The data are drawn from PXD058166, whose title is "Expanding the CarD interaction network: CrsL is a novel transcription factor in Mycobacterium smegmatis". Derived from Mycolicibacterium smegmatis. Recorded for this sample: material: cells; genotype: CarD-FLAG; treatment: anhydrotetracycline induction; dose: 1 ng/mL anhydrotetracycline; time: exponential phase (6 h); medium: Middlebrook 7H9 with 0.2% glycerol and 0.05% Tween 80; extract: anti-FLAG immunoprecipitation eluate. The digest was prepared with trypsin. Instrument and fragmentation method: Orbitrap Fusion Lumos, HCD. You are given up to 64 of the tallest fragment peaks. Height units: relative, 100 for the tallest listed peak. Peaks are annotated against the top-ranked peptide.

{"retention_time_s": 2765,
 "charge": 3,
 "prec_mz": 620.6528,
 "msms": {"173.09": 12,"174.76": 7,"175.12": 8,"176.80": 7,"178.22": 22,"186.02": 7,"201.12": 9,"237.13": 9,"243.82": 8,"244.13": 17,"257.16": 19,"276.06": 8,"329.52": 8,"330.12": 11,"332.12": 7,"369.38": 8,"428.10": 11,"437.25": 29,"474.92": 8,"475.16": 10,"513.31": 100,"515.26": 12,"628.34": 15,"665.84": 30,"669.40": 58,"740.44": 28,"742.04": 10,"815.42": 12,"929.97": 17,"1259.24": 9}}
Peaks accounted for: y1 (175.12); y4 (513.31); y4++ (257.16); y6 (669.40); y7 (740.44); b2 (173.09); b3 (244.13); b6-H2O (515.26); b7-H2O (628.34); int C[Carbamidomethyl]D (276.06); int AC[Carbamidomethyl]DQ (475.16)
Best candidate: TAAAFALAC[Carbamidomethyl]DQAGVPLQR
Reliability: high, 90%
Chemical formula: C80H130N24O25S
Theoretical neutral mass: 1858.9360 Da
Explained intensity: 56%
Bond coverage: 6 of 17
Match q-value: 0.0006
Protein's organism: Mycolicibacterium smegmatis
Order not shown by the fragments: T1-A2, A4-Q11, G13-V14, P15-Q17